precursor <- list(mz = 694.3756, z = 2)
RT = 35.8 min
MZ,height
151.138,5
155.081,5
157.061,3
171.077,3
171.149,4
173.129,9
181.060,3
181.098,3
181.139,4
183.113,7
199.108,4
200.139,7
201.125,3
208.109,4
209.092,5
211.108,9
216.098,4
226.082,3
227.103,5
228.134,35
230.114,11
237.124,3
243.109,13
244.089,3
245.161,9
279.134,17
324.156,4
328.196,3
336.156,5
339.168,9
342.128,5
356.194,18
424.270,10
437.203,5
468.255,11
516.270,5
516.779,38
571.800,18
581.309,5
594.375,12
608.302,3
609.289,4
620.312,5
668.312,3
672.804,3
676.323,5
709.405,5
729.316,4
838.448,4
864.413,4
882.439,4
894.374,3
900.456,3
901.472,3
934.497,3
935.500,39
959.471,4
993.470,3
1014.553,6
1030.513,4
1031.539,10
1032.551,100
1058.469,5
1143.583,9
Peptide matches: {"LNQPPEDGISSVK(+4)": 0.99}
Cleavages seen: 8 of 12; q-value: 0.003; From protein: Mitotic checkpoint protein BUB3 (BUB3, O43684); Measured neutral mass: 1386.737 Da
Interpreted peaks: y1 at 151.138; IS-CO internal at 173.129; IS-H2O internal at 183.113; PE-CO internal at 199.108; a2 at 200.139; IS internal at 201.125; PE-H2O internal at 209.092; b2-NH3 at 211.108; PE internal at 227.103; b2 at 228.134; NQ internal at 243.109; PPE internal at 324.156; a3 at 328.196; b3-NH3 at 339.168; PED internal at 342.128; b3 at 356.194; y4 at 424.270; y9^2+ at 468.255; y10^2+ at 516.779; y11-H2O^2+ at 571.800; y6 at 594.375; PPEDGI internal at 609.289; y7 at 709.405; y8 at 838.448; y9 at 935.500; y10 at 1032.551; y11-NH3 at 1143.583

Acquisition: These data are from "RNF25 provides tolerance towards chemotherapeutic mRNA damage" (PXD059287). Sample species: Homo sapiens. Experimental condition: strain: HAP1; material: cells; dose: 5 µM; time: 4 hours; extract: diGly (ubiquitin remnant) peptide enrichment. Digestion: trypsin. Spectra from Q Exactive Plus, fragmentation method HCD.